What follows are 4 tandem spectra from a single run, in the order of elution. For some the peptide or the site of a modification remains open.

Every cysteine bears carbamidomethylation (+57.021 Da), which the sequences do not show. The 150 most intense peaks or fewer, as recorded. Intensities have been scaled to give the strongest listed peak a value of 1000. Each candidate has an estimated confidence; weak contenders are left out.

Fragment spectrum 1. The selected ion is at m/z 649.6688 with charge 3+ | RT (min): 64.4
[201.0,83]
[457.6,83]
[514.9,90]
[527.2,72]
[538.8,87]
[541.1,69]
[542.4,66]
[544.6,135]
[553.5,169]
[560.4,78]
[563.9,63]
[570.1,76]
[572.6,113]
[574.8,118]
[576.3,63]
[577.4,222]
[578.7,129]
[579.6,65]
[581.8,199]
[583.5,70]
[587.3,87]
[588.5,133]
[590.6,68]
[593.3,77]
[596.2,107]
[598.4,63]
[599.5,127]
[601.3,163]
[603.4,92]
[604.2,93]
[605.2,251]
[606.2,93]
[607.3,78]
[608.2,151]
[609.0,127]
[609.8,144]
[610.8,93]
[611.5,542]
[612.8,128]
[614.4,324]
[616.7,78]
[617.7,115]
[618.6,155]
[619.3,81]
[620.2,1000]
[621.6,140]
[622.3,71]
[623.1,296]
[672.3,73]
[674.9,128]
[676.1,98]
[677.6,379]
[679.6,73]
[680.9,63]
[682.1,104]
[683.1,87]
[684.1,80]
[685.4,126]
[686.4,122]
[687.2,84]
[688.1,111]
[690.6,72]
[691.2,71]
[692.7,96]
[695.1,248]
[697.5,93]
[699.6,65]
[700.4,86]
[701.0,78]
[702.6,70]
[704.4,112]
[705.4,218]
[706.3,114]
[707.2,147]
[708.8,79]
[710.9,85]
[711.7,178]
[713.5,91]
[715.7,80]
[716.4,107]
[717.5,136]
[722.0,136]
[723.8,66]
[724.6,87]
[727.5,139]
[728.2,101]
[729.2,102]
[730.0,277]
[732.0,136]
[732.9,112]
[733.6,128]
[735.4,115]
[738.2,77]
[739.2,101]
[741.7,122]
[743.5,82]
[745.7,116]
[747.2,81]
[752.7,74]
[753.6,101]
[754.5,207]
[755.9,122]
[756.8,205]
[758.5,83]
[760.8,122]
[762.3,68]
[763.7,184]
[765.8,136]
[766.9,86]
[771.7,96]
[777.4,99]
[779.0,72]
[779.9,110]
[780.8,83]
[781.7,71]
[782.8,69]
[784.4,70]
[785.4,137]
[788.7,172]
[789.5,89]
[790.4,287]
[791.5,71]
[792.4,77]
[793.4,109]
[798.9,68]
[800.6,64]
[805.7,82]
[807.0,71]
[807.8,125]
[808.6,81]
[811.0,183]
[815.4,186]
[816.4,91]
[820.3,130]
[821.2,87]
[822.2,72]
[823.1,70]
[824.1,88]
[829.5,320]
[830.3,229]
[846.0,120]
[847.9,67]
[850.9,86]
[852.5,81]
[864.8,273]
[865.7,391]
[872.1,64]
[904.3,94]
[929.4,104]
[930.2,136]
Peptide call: no confident match

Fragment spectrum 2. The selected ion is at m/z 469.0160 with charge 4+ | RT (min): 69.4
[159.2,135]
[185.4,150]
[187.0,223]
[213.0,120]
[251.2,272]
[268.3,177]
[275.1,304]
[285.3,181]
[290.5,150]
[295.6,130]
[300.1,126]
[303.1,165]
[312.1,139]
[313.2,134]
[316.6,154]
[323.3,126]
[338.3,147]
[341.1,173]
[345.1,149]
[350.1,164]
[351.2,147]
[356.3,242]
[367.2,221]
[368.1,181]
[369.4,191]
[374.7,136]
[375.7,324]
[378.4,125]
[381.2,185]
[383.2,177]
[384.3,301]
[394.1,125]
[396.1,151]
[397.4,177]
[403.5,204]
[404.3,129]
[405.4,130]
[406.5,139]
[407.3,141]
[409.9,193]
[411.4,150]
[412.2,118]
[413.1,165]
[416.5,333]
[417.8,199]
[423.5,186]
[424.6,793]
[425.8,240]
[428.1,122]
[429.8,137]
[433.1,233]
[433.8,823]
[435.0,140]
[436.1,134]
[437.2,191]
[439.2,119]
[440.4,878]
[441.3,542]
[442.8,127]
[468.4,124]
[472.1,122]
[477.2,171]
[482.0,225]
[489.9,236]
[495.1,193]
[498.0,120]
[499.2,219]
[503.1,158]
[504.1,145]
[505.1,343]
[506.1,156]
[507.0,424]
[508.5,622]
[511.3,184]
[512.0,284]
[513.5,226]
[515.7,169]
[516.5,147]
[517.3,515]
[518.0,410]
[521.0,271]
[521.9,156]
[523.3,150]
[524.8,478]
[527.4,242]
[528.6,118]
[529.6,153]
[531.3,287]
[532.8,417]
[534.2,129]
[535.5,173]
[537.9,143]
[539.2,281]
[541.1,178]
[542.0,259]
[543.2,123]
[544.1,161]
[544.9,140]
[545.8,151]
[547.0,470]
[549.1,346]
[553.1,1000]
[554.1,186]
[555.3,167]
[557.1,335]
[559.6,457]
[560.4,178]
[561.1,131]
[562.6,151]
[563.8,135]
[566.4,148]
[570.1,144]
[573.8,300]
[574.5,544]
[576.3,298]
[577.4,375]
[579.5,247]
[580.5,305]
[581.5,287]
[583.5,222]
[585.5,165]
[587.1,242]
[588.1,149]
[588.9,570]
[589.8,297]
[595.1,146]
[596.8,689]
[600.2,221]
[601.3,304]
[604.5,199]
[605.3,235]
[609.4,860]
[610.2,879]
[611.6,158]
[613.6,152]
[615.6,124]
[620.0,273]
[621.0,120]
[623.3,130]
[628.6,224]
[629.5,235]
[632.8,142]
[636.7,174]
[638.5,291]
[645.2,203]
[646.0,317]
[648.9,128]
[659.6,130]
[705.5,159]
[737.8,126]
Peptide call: no peptide assigned

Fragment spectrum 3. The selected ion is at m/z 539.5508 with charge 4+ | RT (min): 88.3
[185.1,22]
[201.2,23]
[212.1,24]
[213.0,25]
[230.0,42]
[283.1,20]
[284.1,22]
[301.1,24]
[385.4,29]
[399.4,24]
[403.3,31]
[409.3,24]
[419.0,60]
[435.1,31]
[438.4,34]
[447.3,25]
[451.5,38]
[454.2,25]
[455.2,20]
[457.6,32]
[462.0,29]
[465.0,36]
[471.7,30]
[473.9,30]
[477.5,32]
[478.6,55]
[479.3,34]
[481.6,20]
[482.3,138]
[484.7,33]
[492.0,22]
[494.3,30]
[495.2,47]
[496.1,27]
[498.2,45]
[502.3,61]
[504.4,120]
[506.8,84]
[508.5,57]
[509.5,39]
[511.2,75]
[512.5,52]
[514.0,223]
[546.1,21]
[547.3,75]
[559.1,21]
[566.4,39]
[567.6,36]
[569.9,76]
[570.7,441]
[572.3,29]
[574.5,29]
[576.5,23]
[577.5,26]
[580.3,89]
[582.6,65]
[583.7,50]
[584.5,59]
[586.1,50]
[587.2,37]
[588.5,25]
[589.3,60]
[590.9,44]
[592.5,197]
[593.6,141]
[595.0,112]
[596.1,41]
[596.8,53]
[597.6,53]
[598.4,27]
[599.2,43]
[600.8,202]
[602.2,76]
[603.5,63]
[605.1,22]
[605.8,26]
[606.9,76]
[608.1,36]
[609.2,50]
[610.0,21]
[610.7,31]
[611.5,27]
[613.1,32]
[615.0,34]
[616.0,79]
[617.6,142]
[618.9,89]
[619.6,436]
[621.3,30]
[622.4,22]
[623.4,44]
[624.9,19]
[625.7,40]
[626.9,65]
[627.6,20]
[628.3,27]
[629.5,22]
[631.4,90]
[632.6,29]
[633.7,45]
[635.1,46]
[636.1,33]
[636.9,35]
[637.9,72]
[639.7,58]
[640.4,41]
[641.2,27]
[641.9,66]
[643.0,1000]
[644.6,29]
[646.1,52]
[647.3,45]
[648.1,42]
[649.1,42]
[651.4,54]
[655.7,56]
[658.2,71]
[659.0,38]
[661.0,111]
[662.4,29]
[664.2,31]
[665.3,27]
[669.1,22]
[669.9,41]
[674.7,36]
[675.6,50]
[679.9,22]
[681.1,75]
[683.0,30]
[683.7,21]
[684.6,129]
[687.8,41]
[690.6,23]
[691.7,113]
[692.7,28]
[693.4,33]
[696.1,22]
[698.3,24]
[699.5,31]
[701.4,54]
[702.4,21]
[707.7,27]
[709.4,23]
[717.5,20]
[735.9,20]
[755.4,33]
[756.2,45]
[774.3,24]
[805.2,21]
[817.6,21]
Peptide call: DNAFVVKEILSNRHILMR
Probability correct: 95%
Fragment matches: {"283.1": "b3-H2O", "301.1": "b3", "514.0": "y8^2", "547.3": "b5", "570.7": "y9^2", "617.6": "b16^3", "643.0": "y16^3", "691.7": "y11^2"}

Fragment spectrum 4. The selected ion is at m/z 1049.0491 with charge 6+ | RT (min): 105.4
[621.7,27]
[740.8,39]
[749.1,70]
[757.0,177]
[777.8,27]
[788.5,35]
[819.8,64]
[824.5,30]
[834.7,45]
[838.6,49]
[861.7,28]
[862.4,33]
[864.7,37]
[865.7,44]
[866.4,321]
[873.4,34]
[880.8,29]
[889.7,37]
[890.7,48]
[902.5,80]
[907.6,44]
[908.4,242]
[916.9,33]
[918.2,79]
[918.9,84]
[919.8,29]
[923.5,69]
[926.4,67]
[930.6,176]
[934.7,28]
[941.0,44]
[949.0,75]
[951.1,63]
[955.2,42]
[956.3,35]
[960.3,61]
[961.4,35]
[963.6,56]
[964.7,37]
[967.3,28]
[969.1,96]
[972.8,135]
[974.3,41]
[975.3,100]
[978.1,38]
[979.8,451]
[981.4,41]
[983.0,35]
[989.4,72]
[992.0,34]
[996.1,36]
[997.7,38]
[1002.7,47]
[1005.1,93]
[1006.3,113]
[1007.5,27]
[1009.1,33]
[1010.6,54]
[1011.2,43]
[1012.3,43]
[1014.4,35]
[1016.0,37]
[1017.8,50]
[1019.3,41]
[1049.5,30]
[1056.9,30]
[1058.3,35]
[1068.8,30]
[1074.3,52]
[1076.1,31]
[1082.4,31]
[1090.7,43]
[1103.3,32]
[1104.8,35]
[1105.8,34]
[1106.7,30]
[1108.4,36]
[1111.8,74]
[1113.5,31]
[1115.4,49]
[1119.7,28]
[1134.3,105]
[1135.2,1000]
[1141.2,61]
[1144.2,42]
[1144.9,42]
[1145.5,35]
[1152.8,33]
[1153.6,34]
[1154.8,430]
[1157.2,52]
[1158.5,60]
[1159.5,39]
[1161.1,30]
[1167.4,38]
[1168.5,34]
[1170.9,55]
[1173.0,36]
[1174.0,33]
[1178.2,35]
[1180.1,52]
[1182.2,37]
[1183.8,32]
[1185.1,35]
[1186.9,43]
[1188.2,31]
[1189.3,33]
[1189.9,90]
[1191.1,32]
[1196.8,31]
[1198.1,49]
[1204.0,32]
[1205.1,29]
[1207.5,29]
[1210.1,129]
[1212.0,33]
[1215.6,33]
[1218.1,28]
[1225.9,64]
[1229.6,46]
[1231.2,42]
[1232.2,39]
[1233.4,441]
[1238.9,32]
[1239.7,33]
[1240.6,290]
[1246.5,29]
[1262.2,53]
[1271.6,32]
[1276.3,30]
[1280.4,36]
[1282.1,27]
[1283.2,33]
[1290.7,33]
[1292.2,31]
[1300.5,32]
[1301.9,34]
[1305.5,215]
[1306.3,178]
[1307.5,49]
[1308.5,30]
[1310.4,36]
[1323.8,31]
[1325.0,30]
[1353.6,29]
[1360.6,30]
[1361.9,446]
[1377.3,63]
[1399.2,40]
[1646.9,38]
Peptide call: unidentified

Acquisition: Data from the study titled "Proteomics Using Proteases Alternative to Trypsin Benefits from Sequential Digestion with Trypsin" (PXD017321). This one is from Schizosaccharomyces pombe OY26. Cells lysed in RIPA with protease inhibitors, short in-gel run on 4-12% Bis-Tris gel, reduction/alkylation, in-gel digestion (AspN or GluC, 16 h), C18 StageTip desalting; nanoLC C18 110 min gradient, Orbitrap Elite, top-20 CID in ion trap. The sample: strain: oy26; material: whole cell lysate; extract: in-gel digest with AspN. The sample was digested using Asp-N. Instrument: LTQ Orbitrap Elite, CID. Fragment tolerance: 0.5 m/z.